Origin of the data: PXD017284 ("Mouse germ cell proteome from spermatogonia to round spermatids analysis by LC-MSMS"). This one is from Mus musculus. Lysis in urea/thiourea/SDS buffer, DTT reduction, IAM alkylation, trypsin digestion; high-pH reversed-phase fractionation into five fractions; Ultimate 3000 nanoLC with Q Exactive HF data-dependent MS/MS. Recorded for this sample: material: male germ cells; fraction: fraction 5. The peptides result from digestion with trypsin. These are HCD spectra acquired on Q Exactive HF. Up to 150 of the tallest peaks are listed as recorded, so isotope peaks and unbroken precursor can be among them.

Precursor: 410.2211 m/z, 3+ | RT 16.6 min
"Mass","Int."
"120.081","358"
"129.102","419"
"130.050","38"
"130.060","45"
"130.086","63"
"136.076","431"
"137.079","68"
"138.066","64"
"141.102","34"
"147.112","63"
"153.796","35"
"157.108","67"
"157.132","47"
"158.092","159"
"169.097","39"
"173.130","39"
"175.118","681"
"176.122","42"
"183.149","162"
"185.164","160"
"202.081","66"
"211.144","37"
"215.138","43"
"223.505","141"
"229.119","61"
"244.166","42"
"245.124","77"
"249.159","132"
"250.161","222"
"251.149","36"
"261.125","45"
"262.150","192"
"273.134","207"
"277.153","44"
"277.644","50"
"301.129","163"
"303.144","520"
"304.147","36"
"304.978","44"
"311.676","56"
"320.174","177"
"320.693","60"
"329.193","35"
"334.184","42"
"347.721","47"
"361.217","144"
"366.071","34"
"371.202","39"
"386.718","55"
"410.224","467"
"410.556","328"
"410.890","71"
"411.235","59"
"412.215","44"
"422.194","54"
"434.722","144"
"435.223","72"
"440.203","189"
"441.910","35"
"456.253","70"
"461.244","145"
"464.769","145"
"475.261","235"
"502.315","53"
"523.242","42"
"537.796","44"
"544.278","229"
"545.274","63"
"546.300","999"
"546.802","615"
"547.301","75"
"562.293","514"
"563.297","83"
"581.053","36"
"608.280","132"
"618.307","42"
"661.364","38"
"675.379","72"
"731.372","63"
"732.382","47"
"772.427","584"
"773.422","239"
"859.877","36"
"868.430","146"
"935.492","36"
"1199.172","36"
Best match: HYRPISNVSR (confidence 99%)
Molecular formula: C53H85N19O15
Error: -4.7 ppm
Matched intensity: 63%
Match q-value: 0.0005
Protein: Emerin (Emd, O08579)
Location: 166-175
Taxon: Mus musculus
Measured neutral mass: 1227.641 Da
Termini: one end was not made by the enzyme
Order taken from the database: none
Ions assigned: imm. Y (136.076), imm. Y isotope (137.079), y1-18 (157.108), y1-17 (158.092), y1 (175.118), y1 isotope (176.122), int(PI-28) (183.149), int(SN) (202.081), int(PI) (211.144), b3^2 (229.119), y2-17 (245.124), y2 (262.150), a2 (273.134), b4^2 (277.644), b2 (301.129), b5^2 (334.184), y3 (361.217), y7^2 (386.718), p^3 (410.224), p^3 isotope (410.556), p^3 2nd isotope (410.890), int(PISN) (412.215), b7^2 (434.722), b7^2 isotope (435.223), b3-17 (440.203), y8-17^2 (456.253), y8^2 (464.769), y4 (475.261), y5-18 (544.278), y9^2 (546.300), y9^2 isotope (546.802), y9^2 2nd isotope (547.301), y5 (562.293), y5 isotope (563.297), y6 (675.379), y7 (772.427)